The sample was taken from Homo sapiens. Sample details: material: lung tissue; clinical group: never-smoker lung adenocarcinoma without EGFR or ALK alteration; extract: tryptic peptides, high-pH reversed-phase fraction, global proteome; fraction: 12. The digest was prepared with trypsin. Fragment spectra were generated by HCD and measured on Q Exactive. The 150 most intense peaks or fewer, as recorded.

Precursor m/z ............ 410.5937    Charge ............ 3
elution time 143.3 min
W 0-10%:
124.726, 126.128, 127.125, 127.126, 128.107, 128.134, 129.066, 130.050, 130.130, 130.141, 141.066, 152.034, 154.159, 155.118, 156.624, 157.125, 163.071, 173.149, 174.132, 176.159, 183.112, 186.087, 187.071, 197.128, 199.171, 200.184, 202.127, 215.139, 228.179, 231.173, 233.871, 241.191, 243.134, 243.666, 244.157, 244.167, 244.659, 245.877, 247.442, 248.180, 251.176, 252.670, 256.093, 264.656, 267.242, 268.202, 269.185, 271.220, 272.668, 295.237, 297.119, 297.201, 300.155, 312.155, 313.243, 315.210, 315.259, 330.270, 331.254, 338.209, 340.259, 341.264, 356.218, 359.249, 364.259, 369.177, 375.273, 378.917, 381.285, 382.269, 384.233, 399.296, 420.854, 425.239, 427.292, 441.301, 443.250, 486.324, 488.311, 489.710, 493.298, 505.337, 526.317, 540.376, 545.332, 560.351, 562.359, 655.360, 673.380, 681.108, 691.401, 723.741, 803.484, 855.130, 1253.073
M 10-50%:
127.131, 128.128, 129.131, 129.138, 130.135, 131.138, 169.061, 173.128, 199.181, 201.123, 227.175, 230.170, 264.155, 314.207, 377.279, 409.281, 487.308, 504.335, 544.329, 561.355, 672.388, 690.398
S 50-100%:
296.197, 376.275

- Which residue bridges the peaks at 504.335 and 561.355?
  Gap: 57.020 | Match: glycine (G) | Residue mass: 57.021

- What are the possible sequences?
    ILSLLEGQK(tmt) (very high)

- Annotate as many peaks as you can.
  y_1	376.275
b_3-H2O	296.197
y_3	561.355
b_3	314.207
a_2	199.181
cleaved tag	230.170
b_2	227.175
y_2-NH3	487.308
reporter	127.131
internal-LS-CO	173.128
internal-LS	201.123
reporter	129.138
reporter	128.128
reporter	131.138
reporter	129.131
y_4	690.398
internal-EG-H2O	169.061
y_3-NH3	544.329
y_4-H2O	672.388
reporter	130.135
y_2	504.335
y_1 13C	377.279
internal-GQ	186.087
y_2-NH3++	244.157
b_4	427.292
internal-LE	243.134
y_3 13C	562.359
b_3-H2O 13C	297.201
a_4	399.296
internal-LE-CO	215.139
reporter	128.134
reporter	130.141
reporter	126.128
y_2-NH3 13C	488.311
y_4 13C	691.401
b_3 13C	315.210
b_2 13C	228.179
y_5	803.484
y_1-NH3	359.249
y_3-NH3++	272.668
internal-LS-H2O	183.112
internal-SLLE	443.250
y_2-NH3++ 13C	244.659
internal-LEG	300.155
y_2 13C	505.337
a_2 13C	200.184
y_2-H2O	486.324
y_3-NH3 13C	545.332
reporter	127.126
internal-EG	187.071
internal-LS-CO 13C	174.132
cleaved tag 13C	231.173
b_5	540.376
y_7-H2O++	493.298
reporter	127.125
internal-LLE	356.218
reporter	130.130
internal-LLE-H2O	338.209
y_2++	252.670
internal-LS 13C	202.127

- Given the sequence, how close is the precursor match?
  Calculated m/z: 410.5937; error: -0.1 ppm.